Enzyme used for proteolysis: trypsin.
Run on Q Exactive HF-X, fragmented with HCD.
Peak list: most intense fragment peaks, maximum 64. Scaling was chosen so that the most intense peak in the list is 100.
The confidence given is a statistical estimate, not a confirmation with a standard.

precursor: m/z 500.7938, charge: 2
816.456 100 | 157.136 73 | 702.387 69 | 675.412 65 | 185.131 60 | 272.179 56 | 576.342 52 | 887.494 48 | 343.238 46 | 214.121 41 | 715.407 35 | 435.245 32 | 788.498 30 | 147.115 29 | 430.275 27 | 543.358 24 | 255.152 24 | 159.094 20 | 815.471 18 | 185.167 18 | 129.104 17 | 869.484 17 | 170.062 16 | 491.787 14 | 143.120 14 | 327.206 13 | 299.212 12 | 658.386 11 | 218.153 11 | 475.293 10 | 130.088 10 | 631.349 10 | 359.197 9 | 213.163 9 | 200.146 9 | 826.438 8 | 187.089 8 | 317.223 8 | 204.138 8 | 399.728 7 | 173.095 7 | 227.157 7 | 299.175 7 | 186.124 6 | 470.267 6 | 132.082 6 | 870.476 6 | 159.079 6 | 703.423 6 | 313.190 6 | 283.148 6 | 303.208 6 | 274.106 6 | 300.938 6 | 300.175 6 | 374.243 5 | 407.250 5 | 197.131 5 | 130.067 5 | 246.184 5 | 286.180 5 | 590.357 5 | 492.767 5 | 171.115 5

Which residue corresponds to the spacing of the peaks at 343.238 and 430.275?
A residue mass of 87.032, that of serine (S), matches the observed gap of 87.037.

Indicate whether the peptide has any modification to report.
No, there is none to report.

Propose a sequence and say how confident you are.
IATGDISPVK
Chance of being right: 99%

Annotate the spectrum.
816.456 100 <y8> | 157.136 73 <a2> | 702.387 69 <?> | 675.412 65 <?> | 185.131 60 <b2> | 272.179 56 <y5²⁺> | 576.342 52 <?> | 887.494 48 <y9> | 343.238 46 <y3> | 214.121 41 <?> | 715.407 35 <y7> | 435.245 32 <y9-H2O²⁺> | 788.498 30 <?> | 147.115 29 <y1> | 430.275 27 <y4> | 543.358 24 <y5> | 255.152 24 <?> | 159.094 20 <?> | 815.471 18 <?> | 185.167 18 <?> | 129.104 17 <y1-H2O> | 869.484 17 <y9-H2O> | 170.062 16 <?> | 491.787 14 <parent-H2O²⁺> | 143.120 14 <?> | 327.206 13 <?> | 299.212 12 <?> | 658.386 11 <y6> | 218.153 11 <?> | 475.293 10 <?> | 130.088 10 <y1-NH3> | 631.349 10 <?> | 359.197 9 <?> | 213.163 9 <?> | 200.146 9 <?> | 826.438 8 <?> | 187.089 8 <?> | 317.223 8 <?> | 204.138 8 <?> | 399.728 7 <y8-H2O²⁺> | 173.095 7 <internal AT> | 227.157 7 <?> | 299.175 7 <?> | 186.124 6 <?> | 470.267 6 <?> | 132.082 6 <?> | 870.476 6 <y9-NH3> | 159.079 6 <internal TG> | 703.423 6 <?> | 313.190 6 <?> | 283.148 6 <?> | 303.208 6 <?> | 274.106 6 <internal TGD> | 300.938 6 <?> | 300.175 6 <?> | 374.243 5 <?> | 407.250 5 <?> | 197.131 5 <internal PV> | 130.067 5 <?> | 246.184 5 <y2> | 286.180 5 <b3> | 590.357 5 <?> | 492.767 5 <?> | 171.115 5 <?>
Probable second peptide in the scan: WIAEQAGVK (2+), giving b2 = 300.175, y3 = 303.208, y4 = 374.243, y6 = 631.349, y7 = 702.387, y8 = 815.471